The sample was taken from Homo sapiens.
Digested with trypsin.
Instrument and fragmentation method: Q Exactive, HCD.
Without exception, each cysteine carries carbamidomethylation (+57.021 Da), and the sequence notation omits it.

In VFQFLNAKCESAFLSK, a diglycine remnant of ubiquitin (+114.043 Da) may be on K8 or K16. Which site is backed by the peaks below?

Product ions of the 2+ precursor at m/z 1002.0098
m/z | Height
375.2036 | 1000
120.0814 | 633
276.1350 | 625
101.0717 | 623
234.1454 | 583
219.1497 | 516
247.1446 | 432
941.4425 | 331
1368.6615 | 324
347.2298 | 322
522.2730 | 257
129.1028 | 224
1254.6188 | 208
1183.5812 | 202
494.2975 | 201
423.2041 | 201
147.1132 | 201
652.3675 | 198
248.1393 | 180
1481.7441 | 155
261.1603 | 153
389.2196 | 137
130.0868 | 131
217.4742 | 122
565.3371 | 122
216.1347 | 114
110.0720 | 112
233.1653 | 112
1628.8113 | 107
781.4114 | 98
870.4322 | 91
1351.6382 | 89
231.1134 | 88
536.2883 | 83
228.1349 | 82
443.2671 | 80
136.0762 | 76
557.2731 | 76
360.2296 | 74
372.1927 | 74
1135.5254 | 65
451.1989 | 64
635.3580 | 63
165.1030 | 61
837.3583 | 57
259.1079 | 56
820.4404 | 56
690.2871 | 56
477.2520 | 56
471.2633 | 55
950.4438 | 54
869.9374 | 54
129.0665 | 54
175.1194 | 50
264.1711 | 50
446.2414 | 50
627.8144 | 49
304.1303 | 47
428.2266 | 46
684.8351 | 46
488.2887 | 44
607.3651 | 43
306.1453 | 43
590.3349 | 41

The answer is K8, corresponding to VFQFLNAK[GG]CESAFLSK. It is K8, and not K16, that fits y2 at 234.1454, y3 at 347.2298 and y8 at 941.4425.

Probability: 99%
Marked peaks: 375.2036 -> b3; 120.0814 -> imm F; 276.1350 -> internal FQ; 101.0717 -> imm Q; 234.1454 -> y2; 219.1497 -> a2; 247.1446 -> b2; 941.4425 -> y8; 1368.6615 -> y11; 347.2298 -> y3; 522.2730 -> b4; 129.1028 -> y1-H2O; 1254.6188 -> y10; 1183.5812 -> y9; 494.2975 -> y4; 423.2041 -> internal FQF; 147.1132 -> y1; 652.3675 -> y6; 248.1393 -> internal FQ-CO; 1481.7441 -> y12; 261.1603 -> internal FL; 389.2196 -> internal QFL; 130.0868 -> y1-NH3; 565.3371 -> y5; 216.1347 -> y2-H2O; 233.1653 -> internal FL-CO; 1628.8113 -> y13; 781.4114 -> y7; 870.4322 -> y14-NH3++; 1351.6382 -> b10; 536.2883 -> internal FQFL; 228.1349 -> internal LN; 635.3580 -> b5; 820.4404 -> b7; 869.9374 -> y14-H2O++; 446.2414 -> internal FLNA; 627.8144 -> y10++; 428.2266 -> internal NAK[GG]; 684.8351 -> y11++; 607.3651 -> a5; 306.1453 -> internal SAF